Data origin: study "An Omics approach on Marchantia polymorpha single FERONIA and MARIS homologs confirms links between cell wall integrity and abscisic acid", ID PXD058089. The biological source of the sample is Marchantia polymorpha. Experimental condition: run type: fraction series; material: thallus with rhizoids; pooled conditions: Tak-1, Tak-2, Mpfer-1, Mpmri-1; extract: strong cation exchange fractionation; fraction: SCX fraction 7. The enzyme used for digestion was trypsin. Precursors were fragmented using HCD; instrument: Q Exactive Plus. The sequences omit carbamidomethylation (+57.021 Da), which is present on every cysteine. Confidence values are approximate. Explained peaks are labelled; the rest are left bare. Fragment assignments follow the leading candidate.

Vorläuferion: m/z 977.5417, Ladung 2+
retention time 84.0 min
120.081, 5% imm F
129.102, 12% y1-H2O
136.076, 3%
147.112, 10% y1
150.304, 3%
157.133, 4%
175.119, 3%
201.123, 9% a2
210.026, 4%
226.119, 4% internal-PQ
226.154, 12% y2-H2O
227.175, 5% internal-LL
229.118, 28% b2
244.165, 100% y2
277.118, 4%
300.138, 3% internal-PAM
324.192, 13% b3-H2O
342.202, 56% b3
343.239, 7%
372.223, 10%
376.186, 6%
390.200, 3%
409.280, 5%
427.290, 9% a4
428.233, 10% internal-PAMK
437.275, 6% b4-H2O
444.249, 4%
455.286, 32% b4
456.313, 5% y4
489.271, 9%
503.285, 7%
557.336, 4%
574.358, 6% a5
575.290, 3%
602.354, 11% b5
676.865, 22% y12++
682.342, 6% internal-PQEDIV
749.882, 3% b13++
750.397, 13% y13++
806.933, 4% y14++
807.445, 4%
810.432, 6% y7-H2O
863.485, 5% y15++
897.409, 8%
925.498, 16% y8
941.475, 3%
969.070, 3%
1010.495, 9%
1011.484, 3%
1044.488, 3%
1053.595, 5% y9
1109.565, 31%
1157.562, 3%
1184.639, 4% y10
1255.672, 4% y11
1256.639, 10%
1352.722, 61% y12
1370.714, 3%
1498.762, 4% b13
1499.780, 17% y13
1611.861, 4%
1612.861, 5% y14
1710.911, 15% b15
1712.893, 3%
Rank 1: EVLLFPAMKPQEDIVPK, probability 99%
Formula: C91H148N20O25S | Share of listed intensity explained: 76% | Bonds covered: 11 of 16 | Precursor neutral mass: 1953.069 Da | Residues whose order the peaks leave open: E1-V2, P10-D13, I14-V15